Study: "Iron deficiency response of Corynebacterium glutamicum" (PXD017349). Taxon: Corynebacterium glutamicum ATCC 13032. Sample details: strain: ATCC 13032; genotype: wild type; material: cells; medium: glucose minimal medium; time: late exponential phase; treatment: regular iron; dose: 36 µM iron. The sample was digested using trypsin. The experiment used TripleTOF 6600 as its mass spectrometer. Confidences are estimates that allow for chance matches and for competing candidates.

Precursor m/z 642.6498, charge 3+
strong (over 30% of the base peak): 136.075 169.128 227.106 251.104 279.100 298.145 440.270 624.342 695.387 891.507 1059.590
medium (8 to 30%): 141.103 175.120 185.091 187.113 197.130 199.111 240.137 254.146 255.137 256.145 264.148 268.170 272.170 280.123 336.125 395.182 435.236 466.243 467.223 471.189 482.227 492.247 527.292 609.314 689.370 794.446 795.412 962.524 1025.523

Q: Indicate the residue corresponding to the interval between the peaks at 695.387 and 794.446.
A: The residue matching the gap of 99.059 is valine (V), residue mass 99.068.

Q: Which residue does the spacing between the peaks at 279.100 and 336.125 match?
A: That is a gap of 57.025, so it matches glycine (G) (residue mass 57.021).

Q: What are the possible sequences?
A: DYGYAPEAPAPVAPSPAPR (prob. 99%)

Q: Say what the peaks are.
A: 175.120: y1 +R; 272.170: y2 +P; 440.270: y4 +PA; 527.292: y5 +S; 264.148: y5 2+; 624.342: y6 +P; 695.387: y7 +A; 794.446: y8 +V; 891.507: y9 +P; 962.524: y10 +A; 1059.590: y11 +P; 279.100: b2 +DY; 336.125: b3 +G; 251.104: a2; 185.091: PS internal; 136.075: Y immonium

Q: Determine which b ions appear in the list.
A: b2 and b3.

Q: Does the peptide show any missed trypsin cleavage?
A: No.

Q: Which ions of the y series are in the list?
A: y1, y2, y4, y5, y6, y7, y8, y9, y10 and y11.